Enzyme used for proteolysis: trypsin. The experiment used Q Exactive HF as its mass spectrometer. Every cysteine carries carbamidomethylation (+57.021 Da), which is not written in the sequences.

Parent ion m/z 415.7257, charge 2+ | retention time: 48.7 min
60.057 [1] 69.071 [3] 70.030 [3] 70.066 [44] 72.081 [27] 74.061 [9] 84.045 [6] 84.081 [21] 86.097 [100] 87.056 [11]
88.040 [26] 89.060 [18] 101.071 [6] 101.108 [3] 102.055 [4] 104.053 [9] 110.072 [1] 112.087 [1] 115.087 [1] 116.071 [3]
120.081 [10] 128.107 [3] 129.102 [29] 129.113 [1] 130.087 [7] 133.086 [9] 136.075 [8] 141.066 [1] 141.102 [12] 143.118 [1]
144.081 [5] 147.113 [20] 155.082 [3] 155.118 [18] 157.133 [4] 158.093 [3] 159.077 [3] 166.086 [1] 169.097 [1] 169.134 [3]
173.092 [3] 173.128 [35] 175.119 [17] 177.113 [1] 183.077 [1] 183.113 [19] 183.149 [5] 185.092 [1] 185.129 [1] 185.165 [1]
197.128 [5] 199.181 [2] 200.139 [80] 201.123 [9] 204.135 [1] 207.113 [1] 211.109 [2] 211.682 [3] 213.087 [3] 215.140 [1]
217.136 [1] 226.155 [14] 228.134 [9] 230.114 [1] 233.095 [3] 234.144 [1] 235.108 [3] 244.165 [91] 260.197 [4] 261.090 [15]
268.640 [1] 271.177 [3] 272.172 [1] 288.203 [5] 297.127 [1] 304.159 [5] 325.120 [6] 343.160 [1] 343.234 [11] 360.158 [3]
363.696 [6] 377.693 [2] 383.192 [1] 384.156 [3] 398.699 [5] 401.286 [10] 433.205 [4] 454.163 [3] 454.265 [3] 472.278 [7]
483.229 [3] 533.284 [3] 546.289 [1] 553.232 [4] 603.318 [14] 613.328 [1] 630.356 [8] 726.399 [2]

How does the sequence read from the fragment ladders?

The precursor has m/z 415.7257 and charge 2+, which gives a neutral mass of 829.437 Da.

y ions in order from the C-terminus, measured from water plus a proton (19.018):
y1 147.113: +128.095 = K
y2 244.165: +97.052 = P
y3 343.234: +99.069 = V
y4 472.278: +129.044 = E
y5 603.318: +131.040 = M
Going from the last y ion to the whole peptide (MH+): 227.13 = tentatively A + R, or L/I + N, or Q + V, order unknown

Sequence with mass gaps: [227.13 Da]MEVPK.

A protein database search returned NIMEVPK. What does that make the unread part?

Gap 227.13 -> NI (227.127)
Total: 829.437 Da calculated, 829.437 Da from the precursor.

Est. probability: 98%
Fragment ions: 70.07 -> immonium P; 72.08 -> immonium V; 84.05 -> immonium E-H2O; 84.08 -> immonium K-NH3; 86.10 -> immonium L/I; 87.06 -> a1; 101.11 -> immonium K; 102.06 -> immonium E; 104.05 -> immonium M; 129.10 -> y1-H2O; 130.09 -> y1-NH3; 147.11 -> y1; 169.13 -> int(VP-CO); 197.13 -> int(VP); 200.14 -> a2; 211.11 -> b2-NH3; 226.16 -> y2-H2O; 228.13 -> b2; 233.10 -> int(ME-CO); 244.17 -> y2; 261.09 -> int(ME); 343.23 -> y3; 360.16 -> int(MEV); 454.27 -> y4-H2O; 472.28 -> y4; 603.32 -> y5